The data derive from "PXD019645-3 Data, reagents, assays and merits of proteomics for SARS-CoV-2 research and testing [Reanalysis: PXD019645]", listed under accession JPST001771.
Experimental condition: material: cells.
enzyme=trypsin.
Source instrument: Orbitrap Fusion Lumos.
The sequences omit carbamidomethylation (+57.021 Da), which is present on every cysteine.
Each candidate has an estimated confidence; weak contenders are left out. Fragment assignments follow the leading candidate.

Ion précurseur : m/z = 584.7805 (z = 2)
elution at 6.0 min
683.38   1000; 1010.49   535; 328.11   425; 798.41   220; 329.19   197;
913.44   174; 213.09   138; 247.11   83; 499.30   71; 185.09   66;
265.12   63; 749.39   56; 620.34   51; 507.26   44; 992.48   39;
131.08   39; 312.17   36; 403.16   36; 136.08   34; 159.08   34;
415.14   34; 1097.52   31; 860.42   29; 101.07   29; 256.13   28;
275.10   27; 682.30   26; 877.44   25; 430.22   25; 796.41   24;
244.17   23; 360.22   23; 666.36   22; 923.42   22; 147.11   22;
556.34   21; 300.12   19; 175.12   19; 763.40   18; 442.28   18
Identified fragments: 131.08: a(2), 159.08: b(2), 175.12: y(1), 185.09: internal SP, 213.09: internal PD, 256.13: b(3), 300.12: internal SPD, 312.17: y(3)-NH3, 328.11: internal PDD, 329.19: y(3), 415.14: internal SPDD, 442.28: y(4), 499.30: y(5), 683.38: y(7), 798.41: y(8), 913.44: y(9), 992.48: y(10)-H2O, 1010.49: y(10), 1097.52: y(11)
First choice: ASPDDPSGLPGR 90%
PTMs: none
Formula: C48H77N15O19
Calculated mass: 1167.5520 Da
Precursor mass error: -4.8 ppm
Backbone bonds with an ion: 9 of 11
Precursor neutral mass: 1167.546 Da
Stretches of unproven order: P6-S7, P10-G11